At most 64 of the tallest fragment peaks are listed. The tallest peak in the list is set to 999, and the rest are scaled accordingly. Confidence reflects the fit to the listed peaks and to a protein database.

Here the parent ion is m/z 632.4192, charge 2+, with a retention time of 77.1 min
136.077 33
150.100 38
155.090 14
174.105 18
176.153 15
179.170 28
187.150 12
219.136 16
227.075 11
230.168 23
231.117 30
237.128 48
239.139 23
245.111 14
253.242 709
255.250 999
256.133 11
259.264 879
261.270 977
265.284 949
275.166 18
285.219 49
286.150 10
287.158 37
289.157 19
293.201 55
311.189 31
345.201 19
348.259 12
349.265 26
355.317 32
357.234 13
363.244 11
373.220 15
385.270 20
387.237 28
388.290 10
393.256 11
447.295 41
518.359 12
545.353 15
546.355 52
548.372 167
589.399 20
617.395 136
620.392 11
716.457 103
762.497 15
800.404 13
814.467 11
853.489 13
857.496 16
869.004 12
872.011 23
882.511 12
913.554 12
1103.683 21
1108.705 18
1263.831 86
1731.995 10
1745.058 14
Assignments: [(548.372, "y2"), (447.295, "b2"), (546.355, "b3"), (617.395, "b4"), (716.457, "b5"), (348.259, "a1"), (518.359, "a3"), (589.399, "a4"), (1263.831, "p")]
Proposed sequence: (tmtpro)-AAVAVPK(tmtpro)
Confidence: 0.90
Mods: a TMTpro tag on the N-terminus and a TMTpro tag on K7 | Calculated monoisotopic mass: 1262.8208 Da | Intensity explained: 10% | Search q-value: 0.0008 | Measured neutral mass: 1262.824 Da

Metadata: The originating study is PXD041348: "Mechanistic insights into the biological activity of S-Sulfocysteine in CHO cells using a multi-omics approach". This one is from Cricetulus griseus. Experimental condition: run type: fraction series; strain: CHO-K1 GS; material: cells; extract: tryptic peptides, high pH reversed-phase fraction; fraction: fraction 4. For digestion, trypsin was used. For these measurements the instrument was timsTOF Pro.